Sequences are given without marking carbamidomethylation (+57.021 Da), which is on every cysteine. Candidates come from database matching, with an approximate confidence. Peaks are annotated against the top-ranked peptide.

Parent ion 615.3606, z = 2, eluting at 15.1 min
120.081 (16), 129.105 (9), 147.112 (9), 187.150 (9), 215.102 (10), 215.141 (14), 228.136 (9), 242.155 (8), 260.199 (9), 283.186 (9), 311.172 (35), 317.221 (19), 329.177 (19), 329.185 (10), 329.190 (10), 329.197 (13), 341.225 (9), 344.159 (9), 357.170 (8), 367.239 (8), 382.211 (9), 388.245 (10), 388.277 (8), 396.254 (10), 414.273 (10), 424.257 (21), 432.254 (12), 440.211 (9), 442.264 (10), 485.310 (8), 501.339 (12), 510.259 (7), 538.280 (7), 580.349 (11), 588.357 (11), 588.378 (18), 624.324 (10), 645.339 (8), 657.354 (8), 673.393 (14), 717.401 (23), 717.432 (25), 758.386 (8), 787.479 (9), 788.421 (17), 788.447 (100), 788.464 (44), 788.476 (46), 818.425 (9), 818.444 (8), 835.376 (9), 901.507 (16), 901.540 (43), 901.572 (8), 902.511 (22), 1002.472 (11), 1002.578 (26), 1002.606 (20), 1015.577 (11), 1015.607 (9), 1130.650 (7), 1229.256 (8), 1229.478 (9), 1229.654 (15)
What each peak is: y1 = 147.112, b3 = 228.136, y2 = 260.199, b4-H2O = 311.172, y3 = 317.221, b4 = 329.185, a5 = 414.273, b5-H2O = 424.257, b5 = 442.264, y5 = 501.339, y6 = 588.378, b7-H2O = 624.324, y7 = 717.401, y8 = 788.447, y9 = 901.540, y10 = 1002.578
Ranked matches:
1) GGITIAESIAGLK - high, 99%
Modifications: none
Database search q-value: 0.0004
Organism: Strongyloides stercoralis

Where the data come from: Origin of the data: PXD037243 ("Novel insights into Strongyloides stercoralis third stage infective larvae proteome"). The sample was taken from Strongyloides stercoralis. Proteins were cut into peptides with trypsin. The data come from TripleTOF 5600.